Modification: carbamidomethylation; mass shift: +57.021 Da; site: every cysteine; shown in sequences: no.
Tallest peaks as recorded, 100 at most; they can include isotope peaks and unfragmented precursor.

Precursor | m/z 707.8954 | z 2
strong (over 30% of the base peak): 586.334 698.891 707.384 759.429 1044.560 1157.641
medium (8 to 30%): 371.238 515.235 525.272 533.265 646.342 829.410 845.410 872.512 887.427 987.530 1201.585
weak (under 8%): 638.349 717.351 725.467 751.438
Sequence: EKLGDILIQEEK [high, 99%]
Formula: C62H107N15O22
Calculated mass: 1413.7715 Da
Intensity explained: 62%
Backbone bonds with an ion: 7 of 11
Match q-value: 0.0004
Fragment matches: 1157.641 (y10) | 1044.560 (y9) | 698.891 (p-H2O 2+) | 759.429 (y6) | 872.512 (y7) | 533.265 (y4) | 646.342 (y5) | 525.272 (b5-H2O) | 987.530 (y8) | 638.349 (b6-H2O) | 751.438 (b7-H2O)

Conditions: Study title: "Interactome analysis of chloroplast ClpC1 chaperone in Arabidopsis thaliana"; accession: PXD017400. Origin (species): Arabidopsis thaliana. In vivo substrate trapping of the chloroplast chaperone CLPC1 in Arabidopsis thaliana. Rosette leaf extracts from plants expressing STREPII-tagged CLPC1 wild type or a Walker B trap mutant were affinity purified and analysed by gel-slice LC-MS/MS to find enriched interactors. Recorded for this sample: material: rosette leaf, StrepTactin affinity eluate. Proteolysis: trypsin. Instrument of acquisition: Q Exactive.